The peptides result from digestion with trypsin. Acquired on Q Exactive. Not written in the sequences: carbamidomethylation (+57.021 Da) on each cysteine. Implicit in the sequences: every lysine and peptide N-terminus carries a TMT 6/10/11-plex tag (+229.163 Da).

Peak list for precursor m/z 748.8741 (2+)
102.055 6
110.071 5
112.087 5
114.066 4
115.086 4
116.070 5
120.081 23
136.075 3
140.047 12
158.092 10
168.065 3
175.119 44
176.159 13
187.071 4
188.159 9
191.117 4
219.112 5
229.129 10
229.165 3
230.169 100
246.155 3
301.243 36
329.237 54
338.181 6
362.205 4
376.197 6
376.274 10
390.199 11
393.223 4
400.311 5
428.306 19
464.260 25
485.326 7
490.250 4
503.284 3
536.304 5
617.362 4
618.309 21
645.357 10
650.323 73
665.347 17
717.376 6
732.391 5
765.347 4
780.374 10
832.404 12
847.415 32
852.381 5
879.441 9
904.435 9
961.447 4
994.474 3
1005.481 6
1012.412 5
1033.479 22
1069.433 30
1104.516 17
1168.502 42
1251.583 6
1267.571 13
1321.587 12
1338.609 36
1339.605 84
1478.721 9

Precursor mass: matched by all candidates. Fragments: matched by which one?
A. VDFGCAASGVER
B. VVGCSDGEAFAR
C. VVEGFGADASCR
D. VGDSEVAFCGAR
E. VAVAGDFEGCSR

Candidate B: VVGCSDGEAFAR. b and y ions that find a matching peak: 4 for A, 20 for B, 5 for C, 6 for D and 3 for E.

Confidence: 99%
Assigned peaks: 175.119 (y1) | 246.155 (y2) | 393.223 (y3) | 464.260 (y4) | 650.323 (y6) | 765.347 (y7) | 852.381 (y8) | 1012.412 (y9) | 1069.433 (y10) | 1168.502 (y11) | 329.237 (b1) | 428.306 (b2) | 485.326 (b3) | 645.357 (b4) | 732.391 (b5) | 847.415 (b6) | 904.435 (b7) | 1033.479 (b8) | 1104.516 (b9) | 1251.583 (b10) | 158.092 (y1-NH3) | 229.129 (y2-NH3) | 376.197 (y3-NH3) | 301.243 (a1) | 400.311 (a2) | 617.362 (a4) | 1005.481 (a8) | 187.071 (int. GE) | 191.117 (int. AF-CO) | 219.112 (int. AF) | 102.055 (immonium E) | 112.087 (immonium R-NH3) | 120.081 (immonium F) | 230.169 (intact tag)